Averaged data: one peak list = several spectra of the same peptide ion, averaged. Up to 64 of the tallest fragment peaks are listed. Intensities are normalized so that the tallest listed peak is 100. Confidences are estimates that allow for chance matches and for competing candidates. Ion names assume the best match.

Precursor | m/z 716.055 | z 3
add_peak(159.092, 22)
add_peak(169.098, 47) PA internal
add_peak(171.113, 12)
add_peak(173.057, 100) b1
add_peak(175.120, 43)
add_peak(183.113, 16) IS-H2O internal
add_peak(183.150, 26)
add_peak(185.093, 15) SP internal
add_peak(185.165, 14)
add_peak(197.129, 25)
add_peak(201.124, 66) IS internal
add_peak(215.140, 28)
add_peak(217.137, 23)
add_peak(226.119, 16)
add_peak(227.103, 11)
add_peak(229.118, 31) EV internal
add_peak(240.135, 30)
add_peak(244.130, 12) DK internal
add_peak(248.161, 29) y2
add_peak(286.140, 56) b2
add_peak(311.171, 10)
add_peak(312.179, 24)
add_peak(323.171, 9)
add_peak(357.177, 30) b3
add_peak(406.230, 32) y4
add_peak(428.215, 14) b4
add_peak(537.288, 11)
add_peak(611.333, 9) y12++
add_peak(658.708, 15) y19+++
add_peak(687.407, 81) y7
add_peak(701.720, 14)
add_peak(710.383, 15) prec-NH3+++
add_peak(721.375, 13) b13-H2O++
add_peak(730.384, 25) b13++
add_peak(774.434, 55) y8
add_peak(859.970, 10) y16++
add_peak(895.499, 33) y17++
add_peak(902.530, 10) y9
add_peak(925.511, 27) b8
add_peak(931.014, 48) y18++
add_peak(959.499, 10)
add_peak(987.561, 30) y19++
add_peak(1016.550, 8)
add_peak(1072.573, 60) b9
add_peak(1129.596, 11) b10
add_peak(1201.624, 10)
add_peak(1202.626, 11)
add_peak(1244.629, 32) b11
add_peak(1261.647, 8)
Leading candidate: [+43.0058]-ELAAIREVFGDKSPAISATK
Posterior probability: 99%
Monoisotopic mass: 2145.1430 Da; Protein: 3-oxoacyl-[acyl-carrier-protein] synthase 1 (fabB, P0A953); Organism: Escherichia coli; Order not fixed by the main ion series: I5-V8, P14-I16, S17-A18, T19-K20

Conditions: Source organism: Escherichia coli. Fragmentation used: HCD.